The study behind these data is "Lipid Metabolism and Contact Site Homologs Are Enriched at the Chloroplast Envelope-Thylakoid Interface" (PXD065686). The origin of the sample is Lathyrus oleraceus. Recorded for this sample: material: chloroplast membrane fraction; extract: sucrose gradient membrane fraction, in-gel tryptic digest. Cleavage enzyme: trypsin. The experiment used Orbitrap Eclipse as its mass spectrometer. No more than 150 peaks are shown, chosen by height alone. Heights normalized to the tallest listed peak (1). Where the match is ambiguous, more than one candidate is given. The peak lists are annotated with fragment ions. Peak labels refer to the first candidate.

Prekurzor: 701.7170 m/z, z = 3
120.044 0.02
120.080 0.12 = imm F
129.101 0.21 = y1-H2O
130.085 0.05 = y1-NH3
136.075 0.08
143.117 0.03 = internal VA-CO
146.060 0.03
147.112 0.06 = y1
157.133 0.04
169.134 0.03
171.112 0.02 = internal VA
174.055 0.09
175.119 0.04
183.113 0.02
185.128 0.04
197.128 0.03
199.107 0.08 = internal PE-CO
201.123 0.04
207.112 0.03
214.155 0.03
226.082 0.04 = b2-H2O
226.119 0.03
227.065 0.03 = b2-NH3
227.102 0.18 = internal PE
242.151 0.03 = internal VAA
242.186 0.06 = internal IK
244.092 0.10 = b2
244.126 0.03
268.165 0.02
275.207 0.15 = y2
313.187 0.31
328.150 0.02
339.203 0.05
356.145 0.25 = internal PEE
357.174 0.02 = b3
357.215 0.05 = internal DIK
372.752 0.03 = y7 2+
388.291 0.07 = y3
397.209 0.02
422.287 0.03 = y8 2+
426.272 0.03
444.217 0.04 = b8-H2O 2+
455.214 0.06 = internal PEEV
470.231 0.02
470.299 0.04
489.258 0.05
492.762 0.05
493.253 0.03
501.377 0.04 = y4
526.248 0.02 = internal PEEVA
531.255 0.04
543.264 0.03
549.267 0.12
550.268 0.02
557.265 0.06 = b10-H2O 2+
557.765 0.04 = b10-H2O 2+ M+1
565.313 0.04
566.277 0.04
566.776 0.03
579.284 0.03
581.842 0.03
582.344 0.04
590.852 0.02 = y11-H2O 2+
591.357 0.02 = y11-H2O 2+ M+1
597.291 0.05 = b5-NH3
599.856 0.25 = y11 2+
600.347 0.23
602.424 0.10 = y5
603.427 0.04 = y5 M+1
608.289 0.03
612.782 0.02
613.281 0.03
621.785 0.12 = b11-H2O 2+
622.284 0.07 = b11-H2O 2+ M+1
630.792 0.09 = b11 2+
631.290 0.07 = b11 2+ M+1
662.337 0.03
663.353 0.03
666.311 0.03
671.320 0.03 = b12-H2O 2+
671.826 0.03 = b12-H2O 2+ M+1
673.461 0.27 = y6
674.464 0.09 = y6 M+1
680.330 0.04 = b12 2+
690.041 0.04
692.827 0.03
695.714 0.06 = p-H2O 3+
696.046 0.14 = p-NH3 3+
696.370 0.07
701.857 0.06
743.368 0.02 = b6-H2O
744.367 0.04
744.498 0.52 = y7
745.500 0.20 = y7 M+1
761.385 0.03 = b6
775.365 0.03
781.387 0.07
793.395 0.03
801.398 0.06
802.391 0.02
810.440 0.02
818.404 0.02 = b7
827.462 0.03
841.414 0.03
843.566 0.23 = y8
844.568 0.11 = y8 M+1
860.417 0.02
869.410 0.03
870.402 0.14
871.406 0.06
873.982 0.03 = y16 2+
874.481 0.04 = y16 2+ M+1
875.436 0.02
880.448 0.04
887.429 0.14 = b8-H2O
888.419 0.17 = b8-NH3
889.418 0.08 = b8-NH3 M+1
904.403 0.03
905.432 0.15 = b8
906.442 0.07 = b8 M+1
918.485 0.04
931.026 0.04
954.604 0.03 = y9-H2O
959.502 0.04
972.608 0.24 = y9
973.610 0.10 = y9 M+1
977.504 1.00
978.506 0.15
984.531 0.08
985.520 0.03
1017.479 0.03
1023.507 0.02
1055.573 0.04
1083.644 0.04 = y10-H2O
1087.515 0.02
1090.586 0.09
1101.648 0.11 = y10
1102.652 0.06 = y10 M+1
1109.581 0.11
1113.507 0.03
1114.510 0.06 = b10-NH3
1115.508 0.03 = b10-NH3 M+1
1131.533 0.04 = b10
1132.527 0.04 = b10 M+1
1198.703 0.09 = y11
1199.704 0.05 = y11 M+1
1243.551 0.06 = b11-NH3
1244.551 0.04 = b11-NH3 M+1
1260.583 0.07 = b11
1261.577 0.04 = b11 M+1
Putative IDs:
* QDIKEFGSPEEVAATLIKK (99%)
PTMs: none
Formula: C94H155N23O31
Theoretical neutral mass: 2102.1259 Da
Precursor error: +1.5 ppm
Backbone bonds with an ion: 15 of 18
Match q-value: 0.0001
From protein: PsbP C-terminal domain-containing protein (KIW84_035609, A0A9D4Y203)
Protein positions: 139-157
Organism: Pisum sativum
Precursor neutral mass: 2102.129 Da
Stretches of unproven order: Q1-D2, K4-F6